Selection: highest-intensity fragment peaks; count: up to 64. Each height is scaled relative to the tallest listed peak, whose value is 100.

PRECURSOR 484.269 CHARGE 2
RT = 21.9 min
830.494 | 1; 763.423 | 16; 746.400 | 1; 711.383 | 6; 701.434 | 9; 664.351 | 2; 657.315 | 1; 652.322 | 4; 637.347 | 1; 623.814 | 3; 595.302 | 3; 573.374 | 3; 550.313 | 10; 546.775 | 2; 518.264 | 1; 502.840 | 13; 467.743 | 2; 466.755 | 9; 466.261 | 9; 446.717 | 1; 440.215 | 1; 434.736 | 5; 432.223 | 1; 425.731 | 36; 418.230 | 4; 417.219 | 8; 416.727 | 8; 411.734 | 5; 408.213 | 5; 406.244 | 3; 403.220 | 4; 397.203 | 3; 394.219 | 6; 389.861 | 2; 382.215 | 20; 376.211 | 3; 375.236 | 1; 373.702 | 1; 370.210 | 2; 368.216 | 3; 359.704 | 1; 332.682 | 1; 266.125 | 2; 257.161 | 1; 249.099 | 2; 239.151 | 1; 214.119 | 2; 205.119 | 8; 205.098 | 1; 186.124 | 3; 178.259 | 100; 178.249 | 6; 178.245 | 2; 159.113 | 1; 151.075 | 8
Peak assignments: 205.119 y2 +SV, 418.230 y4 +NV, 711.383 y7 +HGV, 257.161 b2 +KQ, 394.219 b3 +H, 550.313 b5 +GV, 664.351 b6 +N, 332.682 b6(2+), 763.423 b7 +V, 382.215 b7(2+), 425.731 b8(2+) +S, 239.151 b2-18, 376.211 b3-18, 746.400 b7-17, 373.702 b7-17(2+), 416.727 b8-18(2+), 417.219 b8-17(2+), 370.210 GVNV internal
Ranking:
* KQHGVNVSV - secure
Calculated mass: 966.5247 Da
Share of listed intensity explained: 38%
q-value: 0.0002
Measured neutral mass: 966.523 Da
Stretches of unproven order: K1-Q2, G4-V5

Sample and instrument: Organism(s): Homo sapiens. Sample conditions: material: brain tumor tissue; clinical group: medulloblastoma; extract: HLA class I immunoprecipitation (W6/32). Proteolytic digestion was not part of the sample preparation. Spectra were acquired by CID fragmentation; the instrument was Orbitrap Fusion Lumos.